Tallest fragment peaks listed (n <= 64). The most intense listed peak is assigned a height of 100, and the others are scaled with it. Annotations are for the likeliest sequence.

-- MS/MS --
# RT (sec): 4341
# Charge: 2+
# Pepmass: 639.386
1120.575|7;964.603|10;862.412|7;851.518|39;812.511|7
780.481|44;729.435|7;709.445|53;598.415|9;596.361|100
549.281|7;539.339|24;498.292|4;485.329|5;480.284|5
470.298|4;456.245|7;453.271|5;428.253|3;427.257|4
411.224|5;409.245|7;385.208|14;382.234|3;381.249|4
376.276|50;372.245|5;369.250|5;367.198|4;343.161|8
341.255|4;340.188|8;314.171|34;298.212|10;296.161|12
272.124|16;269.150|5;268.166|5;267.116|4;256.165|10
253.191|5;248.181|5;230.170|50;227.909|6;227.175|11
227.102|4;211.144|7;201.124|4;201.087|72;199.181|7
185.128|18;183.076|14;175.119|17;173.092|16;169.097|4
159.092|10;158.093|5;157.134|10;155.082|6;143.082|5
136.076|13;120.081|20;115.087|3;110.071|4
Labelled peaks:
* 376.28 = y1 +K(tmt)
* 539.34 = y2 +Y
* 596.36 = y3 +G
* 709.45 = y4 +L
* 780.48 = y5 +A
* 851.52 = y6 +A
* 964.60 = y7 +L
* 201.09 = b2 +EA
* 314.17 = b3 +L
* 427.26 = b4 +L
* 498.29 = b5 +A
* 382.23 = y5-NH3(2+)
* 183.08 = b2-H2O
* 296.16 = b3-H2O
* 409.25 = b4-H2O
* 480.28 = b5-H2O
* 173.09 = a2
* 470.30 = a5
* 115.09 = int AA-CO
* 143.08 = int AA
* 157.13 = int AL-CO
* 185.13 = int AL
* 199.18 = int LL-CO
* 227.18 = int LL
* 256.17 = int LAA
* 298.21 = int ALL
* 369.25 = int ALLA
* 136.08 = Imm-Y
* 230.17 = intact tag
Top candidate: EALLAALGYK(tmt)
Reliability: very strong
Modifications: a TMT 6/10/11-plex tag on K10
Formula: C57[13C]4H101N12[15N]O16
Bonds covered: 8 of 9
Order taken from the database: E1-A2

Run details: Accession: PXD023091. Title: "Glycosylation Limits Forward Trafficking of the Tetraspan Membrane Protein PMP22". Organism of origin: Homo sapiens. Sample conditions: strain: HEK293; material: cell lysate; treatment: anti-myc co-immunoprecipitation (PMP22 bait); extract: anti-myc immunoprecipitate; method: TMT 6-plex, MudPIT LC-MS/MS. Peptides were produced with trypsin as the protease. Fragmented by HCD.